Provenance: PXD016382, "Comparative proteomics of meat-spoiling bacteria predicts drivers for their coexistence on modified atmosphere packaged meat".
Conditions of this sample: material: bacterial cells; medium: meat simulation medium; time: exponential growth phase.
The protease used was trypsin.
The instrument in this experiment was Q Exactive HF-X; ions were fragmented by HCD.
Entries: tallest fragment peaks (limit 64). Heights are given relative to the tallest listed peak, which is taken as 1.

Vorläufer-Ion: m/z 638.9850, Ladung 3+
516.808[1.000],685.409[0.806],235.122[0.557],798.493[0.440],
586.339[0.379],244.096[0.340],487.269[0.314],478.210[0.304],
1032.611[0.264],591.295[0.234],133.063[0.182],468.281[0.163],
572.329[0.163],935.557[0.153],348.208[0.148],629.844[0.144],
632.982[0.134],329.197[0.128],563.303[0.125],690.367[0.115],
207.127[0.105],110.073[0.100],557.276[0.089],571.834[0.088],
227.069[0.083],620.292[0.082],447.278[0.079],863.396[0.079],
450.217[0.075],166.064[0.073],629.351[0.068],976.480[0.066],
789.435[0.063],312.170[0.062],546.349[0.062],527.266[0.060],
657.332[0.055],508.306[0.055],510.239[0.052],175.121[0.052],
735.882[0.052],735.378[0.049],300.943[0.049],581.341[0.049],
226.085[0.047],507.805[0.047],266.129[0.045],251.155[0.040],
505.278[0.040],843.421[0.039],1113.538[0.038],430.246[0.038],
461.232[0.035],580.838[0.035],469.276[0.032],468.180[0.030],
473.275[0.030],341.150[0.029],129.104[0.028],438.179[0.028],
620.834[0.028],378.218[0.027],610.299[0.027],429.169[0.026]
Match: QTDTGVTVHLNEDGTTAR
P(correct): 99%
Next best: nothing close
Modified residues: none
Calculated monoisotopic mass: 1913.9079 Da
Explained intensity: 16%
Bond coverage: 8 of 17
Measured neutral mass: 1913.933 Da
Residues the ladder does not order: Q1-T2, D3-T4, G5-V6, T7-V8, N11-D13, G14-A17
Interpreted peaks:
516.808[1.000] ?,685.409[0.806] ?,235.122[0.557] ?,798.493[0.440] ?,
586.339[0.379] ?,244.096[0.340] ?,487.269[0.314] y(5)-H2O+,478.210[0.304] ?,
1032.611[0.264] ?,591.295[0.234] ?,133.063[0.182] ?,468.281[0.163] ?,
572.329[0.163] ?,935.557[0.153] ?,348.208[0.148] ?,629.844[0.144] ?,
632.982[0.134] parent-H2O+++,329.197[0.128] y(3)-H2O+,563.303[0.125] ?,690.367[0.115] ?,
207.127[0.105] ?,110.073[0.100] imm H,557.276[0.089] y(10)++,571.834[0.088] ?,
227.069[0.083] ?,620.292[0.082] ?,447.278[0.079] ?,863.396[0.079] y(8)+,
450.217[0.075] ?,166.064[0.073] ?,629.351[0.068] ?,976.480[0.066] y(9)+,
789.435[0.063] ?,312.170[0.062] ?,546.349[0.062] ?,527.266[0.060] ?,
657.332[0.055] y(12)++,508.306[0.055] ?,510.239[0.052] ?,175.121[0.052] y(1)+,
735.882[0.052] y(14)++ 13C,735.378[0.049] y(14)++,300.943[0.049] ?,581.341[0.049] ?,
226.085[0.047] ?,507.805[0.047] ?,266.129[0.045] ?,251.155[0.040] ?,
505.278[0.040] y(5)+,843.421[0.039] y(16)++,1113.538[0.038] y(10)+,430.246[0.038] y(4)-H2O+,
461.232[0.035] b(9)-H2O++,580.838[0.035] ?,469.276[0.032] ?,468.180[0.030] ?,
473.275[0.030] ?,341.150[0.029] ?,129.104[0.028] ?,438.179[0.028] ?,
620.834[0.028] ?,378.218[0.027] ?,610.299[0.027] ?,429.169[0.026] b(4)-NH3+
Further peaks fit a co-eluting peptide: DQPHIVVGTPGR [z=2] - 244.096 (b(2)+) | 341.150 (b(3)+) | 478.210 (b(4)+) | 586.339 (y(6)+) | 591.295 (b(5)+) | 685.409 (y(7)+) | 690.367 (b(6)+) | 789.435 (b(7)+) | 798.493 (y(8)+) | 935.557 (y(9)+) | 1032.611 (y(10)+)